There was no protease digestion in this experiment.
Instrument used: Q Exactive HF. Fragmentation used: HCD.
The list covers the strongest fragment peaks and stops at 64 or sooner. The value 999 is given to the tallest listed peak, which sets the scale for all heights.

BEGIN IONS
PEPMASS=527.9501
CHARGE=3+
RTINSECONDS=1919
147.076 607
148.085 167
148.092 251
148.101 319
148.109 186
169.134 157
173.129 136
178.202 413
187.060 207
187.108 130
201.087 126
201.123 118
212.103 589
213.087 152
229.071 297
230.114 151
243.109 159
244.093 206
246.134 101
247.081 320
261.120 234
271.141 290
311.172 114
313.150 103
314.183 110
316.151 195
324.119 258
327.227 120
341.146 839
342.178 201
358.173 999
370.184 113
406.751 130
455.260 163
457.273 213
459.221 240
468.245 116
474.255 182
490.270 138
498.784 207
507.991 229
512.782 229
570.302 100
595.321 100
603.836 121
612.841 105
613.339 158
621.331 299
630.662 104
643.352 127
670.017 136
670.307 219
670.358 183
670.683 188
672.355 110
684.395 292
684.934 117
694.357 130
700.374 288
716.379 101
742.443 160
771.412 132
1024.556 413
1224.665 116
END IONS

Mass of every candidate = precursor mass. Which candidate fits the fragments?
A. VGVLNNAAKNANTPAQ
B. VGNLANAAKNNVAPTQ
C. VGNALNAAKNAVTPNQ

Answer: C (VGNALNAAKNAVTPNQ).

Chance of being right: 0.99
What each peak is: 147.076 [y1], 243.109 [y2-H2O], 244.093 [y2-NH3], 261.120 [y2], 271.141 [b3], 313.150 [int TPN], 314.183 [a4], 341.146 [y3-NH3], 342.178 [b4], 358.173 [y3], 455.260 [b5], 459.221 [y4], 512.782 [b11 2+], 603.836 [b13-H2O 2+], 612.841 [b13 2+], 613.339 [b13 2+ 13C], 694.357 [b8-NH3], 1024.556 [b11], 1224.665 [b13]